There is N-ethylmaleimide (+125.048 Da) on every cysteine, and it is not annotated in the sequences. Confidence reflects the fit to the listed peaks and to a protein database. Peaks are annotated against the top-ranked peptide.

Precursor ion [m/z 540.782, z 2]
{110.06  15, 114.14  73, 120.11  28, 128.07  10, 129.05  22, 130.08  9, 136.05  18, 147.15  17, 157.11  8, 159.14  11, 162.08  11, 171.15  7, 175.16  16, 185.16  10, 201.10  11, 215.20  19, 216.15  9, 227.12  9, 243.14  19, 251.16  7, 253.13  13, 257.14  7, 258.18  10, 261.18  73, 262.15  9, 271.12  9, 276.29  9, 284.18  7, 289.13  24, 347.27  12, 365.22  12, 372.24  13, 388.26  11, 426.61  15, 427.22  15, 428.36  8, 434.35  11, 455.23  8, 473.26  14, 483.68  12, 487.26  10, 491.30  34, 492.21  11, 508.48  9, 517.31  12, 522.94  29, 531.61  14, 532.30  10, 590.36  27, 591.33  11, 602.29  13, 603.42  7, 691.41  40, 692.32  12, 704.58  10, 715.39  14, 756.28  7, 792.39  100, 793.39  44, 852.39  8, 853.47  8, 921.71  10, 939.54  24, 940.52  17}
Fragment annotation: 147.15 (y1); 276.29 (y2); 347.27 (y3); 434.35 (y4); 691.41 (y7); 792.39 (y8); 939.54 (y9); 289.13 (b2); 129.05 (y1-H2O); 258.18 (y2-H2O); 271.12 (b2-H2O); 372.24 (b3-H2O); 114.14 (a1); 261.18 (a2); 473.26 (b4-H2O or y5-H2O); 491.30 (y5 or b4); 590.36 (y6 or b5); 120.11 (imm F); 692.32 (y7 13C); 793.39 (y8 13C); 940.52 (y9 13C)
Possible sequences:
1. [+42.0106]-VFTTVGSAEK, 85%
Mods: acetylation on the N-terminus; Elemental formula: C48H77N11O17; Monoisotopic mass: 1079.5499 Da; Share of listed intensity explained: 56%; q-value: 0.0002; Observed mass: 1079.549 Da

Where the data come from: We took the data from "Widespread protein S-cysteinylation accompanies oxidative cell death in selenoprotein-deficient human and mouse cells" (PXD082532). Organisms in this study: Homo sapiens and Mus musculus. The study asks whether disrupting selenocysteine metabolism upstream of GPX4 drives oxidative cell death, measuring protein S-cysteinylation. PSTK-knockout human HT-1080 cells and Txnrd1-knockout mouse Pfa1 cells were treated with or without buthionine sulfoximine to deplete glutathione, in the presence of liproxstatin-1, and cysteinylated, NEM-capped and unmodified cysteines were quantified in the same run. Conditions of this sample: extract: in-gel tryptic digest. The sample was digested using trypsin. Measured on Orbitrap Fusion Lumos (HCD). Expect fragment mass errors of up to 0.5 m/z.